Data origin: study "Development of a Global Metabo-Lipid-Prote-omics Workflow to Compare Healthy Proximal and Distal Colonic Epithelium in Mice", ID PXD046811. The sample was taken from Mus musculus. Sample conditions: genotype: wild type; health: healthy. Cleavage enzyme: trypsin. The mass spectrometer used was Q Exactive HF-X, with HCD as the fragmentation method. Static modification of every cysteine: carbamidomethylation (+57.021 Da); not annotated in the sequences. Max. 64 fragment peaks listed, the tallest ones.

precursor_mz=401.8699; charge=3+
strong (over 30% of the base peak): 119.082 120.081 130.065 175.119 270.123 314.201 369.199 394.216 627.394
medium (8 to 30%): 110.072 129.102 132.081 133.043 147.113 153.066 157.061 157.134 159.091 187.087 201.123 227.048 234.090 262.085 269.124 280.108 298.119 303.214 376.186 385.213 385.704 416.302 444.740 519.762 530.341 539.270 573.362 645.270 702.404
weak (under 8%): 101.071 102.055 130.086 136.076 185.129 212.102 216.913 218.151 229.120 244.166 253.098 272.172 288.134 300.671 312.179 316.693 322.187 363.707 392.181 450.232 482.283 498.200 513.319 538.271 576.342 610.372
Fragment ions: 627.394 is y(5)+, 314.201 is y(5)++, 394.216 is y(6)++, 175.119 is y(1)+, 444.740 is y(7)++, 385.704 is y(6)-NH3++, 530.341 is y(4)+, 298.119 is b(2)-H2O+, 133.043 is imm. C(cam), 303.214 is y(2)+, 159.091 is imm. W, 416.302 is y(3)+, 102.055 is a(1)+, 288.134 is a(2)+, 610.372 is y(5)-NH3+, 513.319 is y(4)-NH3+
Sequences that fit:
1. EWTCPNLKR [firm, 99%]
Modified residues: only the fixed ones
Calculated monoisotopic mass: 1202.5866 Da
Mass error: +1.0 ppm
Bonds covered: 7 of 8
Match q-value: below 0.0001
From protein: Constitutive coactivator of PPAR-gamma-like protein 1 (FAM120A, Q6A0A9)
Residues: 664-672
Taxon: Mus musculus
Measured neutral mass: 1202.588 Da